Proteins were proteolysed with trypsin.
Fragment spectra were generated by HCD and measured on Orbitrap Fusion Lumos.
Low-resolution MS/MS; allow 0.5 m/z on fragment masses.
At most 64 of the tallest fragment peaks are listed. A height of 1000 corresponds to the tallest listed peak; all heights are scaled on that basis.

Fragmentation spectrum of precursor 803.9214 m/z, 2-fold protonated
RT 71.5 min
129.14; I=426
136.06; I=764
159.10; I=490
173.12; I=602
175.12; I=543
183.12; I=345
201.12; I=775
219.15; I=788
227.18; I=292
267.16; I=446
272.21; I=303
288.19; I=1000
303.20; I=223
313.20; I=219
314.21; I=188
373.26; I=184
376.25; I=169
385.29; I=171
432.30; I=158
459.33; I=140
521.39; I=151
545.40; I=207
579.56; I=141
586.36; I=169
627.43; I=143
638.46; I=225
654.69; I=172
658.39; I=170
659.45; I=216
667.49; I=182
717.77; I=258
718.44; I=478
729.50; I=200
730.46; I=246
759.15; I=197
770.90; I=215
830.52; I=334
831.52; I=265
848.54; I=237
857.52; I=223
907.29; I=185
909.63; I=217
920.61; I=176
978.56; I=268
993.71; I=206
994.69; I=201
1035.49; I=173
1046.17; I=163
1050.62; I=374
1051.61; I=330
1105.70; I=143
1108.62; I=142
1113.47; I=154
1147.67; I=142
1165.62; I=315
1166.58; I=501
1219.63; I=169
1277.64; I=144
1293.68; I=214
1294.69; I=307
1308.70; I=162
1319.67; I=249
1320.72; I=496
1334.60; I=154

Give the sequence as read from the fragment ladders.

Neutral precursor mass: 1605.828 Da, from m/z 803.9214 at charge 2+.

The y ladder begins at 19.018 (water plus a proton) and is read from the C-terminus:
y1 175.12: +156.10 = R
y2 303.20: +128.08 = K/Q
y3 432.30: +129.10 = E
y4 545.40: +113.10 = L/I
y5 658.39: +112.99 = L/I
y6 729.50: +71.11 = A
y7 830.52: +101.02 = T
y8 993.71: +163.19 = Y
y9 1050.62: +56.91 = G
y10 1165.62: +115.00 = D
y11 1293.68: +128.06 = K/Q
MH+ - last y ion: 313.16 = a stretch of undetermined residues

For the b series, read from the N-terminus and start from a proton (1.007):
b2 201.12: +200.11 = perhaps A + E, or C + P, or L/I + S, or T + V (order unknown)
b3 314.21: +113.09 = L/I

That gives [200.11 Da]L(K/Q)DGYTALLE(K/Q)R; these steps do not settle the rest. L is written for L/I.

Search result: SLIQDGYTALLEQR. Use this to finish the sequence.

SL weighs 200.116, for the gap of 200.11.
The peptide's calculated mass is 1605.836 Da.

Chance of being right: 0.90
Peak labels:
136.06	Imm-Y
173.12	a2
175.12	y1
183.12	b2-18
201.12	b2
303.20	y2
314.21	b3
432.30	y3
545.40	y4
586.36	a6
638.46	y11-18^2
658.39	y5
729.50	y6
830.52	y7
993.71	y8
1050.62	y9
1147.67	a11 or y10-18
1165.62	y10
1293.68	y11